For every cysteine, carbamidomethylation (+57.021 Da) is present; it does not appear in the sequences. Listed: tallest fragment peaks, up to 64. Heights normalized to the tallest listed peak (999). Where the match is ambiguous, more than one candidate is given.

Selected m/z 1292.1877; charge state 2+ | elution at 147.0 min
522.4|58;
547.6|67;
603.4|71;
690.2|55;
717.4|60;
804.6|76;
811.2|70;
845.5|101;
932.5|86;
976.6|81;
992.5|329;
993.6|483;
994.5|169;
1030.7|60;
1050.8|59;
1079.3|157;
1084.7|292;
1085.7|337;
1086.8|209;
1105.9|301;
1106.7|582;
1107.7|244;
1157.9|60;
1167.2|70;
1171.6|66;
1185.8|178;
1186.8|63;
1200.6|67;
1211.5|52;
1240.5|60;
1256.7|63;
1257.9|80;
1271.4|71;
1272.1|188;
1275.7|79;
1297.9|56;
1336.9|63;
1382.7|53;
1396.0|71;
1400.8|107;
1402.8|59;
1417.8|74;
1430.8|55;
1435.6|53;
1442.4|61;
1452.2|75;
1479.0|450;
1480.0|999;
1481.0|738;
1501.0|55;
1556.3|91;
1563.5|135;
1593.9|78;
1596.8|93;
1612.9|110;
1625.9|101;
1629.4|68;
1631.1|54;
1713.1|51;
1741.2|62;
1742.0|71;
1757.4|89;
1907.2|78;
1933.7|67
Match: [+26.0157]-ISFNDIEFLPPVTPPNNVIAFGR, 40%
Peak labels: y10 at 1084.7 | y11 at 1185.8 | y14 at 1479.0 | b5 at 603.4 | b7 at 845.5 | b8 at 992.5 | b14 at 1596.8 | y20²⁺ or b9 at 1105.9 | y11 iso1 at 1186.8

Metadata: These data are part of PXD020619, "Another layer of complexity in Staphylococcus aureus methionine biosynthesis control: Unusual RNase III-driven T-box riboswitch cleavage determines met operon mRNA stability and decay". Sample source (organism): Staphylococcus aureus subsp. aureus str. Newman. The sample was digested using trypsin. The experiment used CID for fragmentation. Fragment masses are of low resolution, good to about 0.5 m/z.